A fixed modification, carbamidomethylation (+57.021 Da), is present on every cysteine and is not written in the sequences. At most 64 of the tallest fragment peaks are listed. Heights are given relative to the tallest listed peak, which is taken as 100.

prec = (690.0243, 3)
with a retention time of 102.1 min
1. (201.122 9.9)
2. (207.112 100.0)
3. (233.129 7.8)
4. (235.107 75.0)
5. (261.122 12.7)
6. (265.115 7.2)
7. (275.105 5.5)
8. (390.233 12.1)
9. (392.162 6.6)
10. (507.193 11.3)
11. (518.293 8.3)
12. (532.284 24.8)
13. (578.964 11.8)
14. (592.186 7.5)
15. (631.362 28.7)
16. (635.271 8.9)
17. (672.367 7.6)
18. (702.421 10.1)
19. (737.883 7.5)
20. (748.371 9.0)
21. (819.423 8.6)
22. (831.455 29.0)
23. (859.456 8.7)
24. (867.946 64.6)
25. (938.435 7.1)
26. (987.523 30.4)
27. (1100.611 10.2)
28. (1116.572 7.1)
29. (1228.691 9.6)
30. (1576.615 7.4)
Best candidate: SFVPYMDKIQEVVSNVGR, probability 99%
Modified residues: none
Formula: C92H146N24O28S
Monoisotopic mass: 2067.0459 Da
Precursor error: +2.5 ppm
Explained intensity: 78%
Species: Bacillus subtilis
Residues whose order the peaks leave open: S1-F2, E11-V12, S14-R18
Labelled peaks: 532.28 -> y5+, 631.36 -> y6+, 859.46 -> y8+, 987.52 -> y9+, 1100.61 -> y10+, 1228.69 -> y11+, 672.37 -> y12++, 737.88 -> y13++, 819.42 -> y14++, 867.95 -> y15++, 578.96 -> y15+++, 235.11 -> b2+, 207.11 -> a2+, 233.13 -> internal PY-CO, 261.12 -> internal PY, 392.16 -> internal PYM, 507.19 -> internal PYMD, 748.37 -> internal PYMDKI

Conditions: Species listed for the study: Escherichia coli and Bacillus subtilis subsp. subtilis 6051-HGW. Experimental condition: strain: ATCC 6051; material: cells; medium: Bacillus minimal medium with glucose; treatment: glucose-2-13C labeling; dose: 0% 13C2 glucose (natural abundance). Enzymatic digestion was performed using trypsin. Fragmentation by HCD; spectra measured on Q Exactive Plus.